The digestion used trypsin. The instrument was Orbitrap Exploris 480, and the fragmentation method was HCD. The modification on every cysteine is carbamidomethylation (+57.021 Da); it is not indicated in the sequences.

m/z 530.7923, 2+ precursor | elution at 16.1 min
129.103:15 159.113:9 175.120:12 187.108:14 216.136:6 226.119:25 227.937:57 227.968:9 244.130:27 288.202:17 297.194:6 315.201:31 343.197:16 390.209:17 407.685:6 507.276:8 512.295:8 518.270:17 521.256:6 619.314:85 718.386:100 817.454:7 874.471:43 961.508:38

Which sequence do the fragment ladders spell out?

Precursor at m/z 530.7923 and 2+, hence neutral mass 1059.570 Da.

From a start of water plus a proton (19.018), the y ions read from the C-terminal end:
y1 175.120: +156.102 = R
y(n) 390.209: +215.089 = a gap that could be N + T, or Q + S
y(n) 518.270: +128.061 = Q
y(n) 619.314: +101.044 = T
y(n) 718.386: +99.072 = V
y(n) 817.454: +99.068 = V
y(n) 874.471: +57.017 = G
y(n) 961.508: +87.037 = S
Last y ion to whole peptide (MH+): 99.07 = V

b fragments, read from the N-terminus, starting with one proton (1.007):
b2 187.108: +186.101 = a gap that could be S + V
b3 244.130: +57.022 = G
b4 343.197: +99.067 = V

From these steps alone: VSGVVTQ(215.089 Da)R.

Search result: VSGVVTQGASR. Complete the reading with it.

215.089 Da is GAS, whose residues add up to 215.091.
Calculated mass 1059.567 Da; observed 1059.570 Da.

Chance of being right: 99%
Peak assignments:
ion	m/z
a2+	159.113
y1+	175.120
b2+	187.108
a3+	216.136
b3-H2O+	226.119
b3+	244.130
a4+	315.201
b4+	343.197
y4+	390.209
y5+	518.270
y6+	619.314
y7+	718.386
y8+	817.454
y9+	874.471
y10+	961.508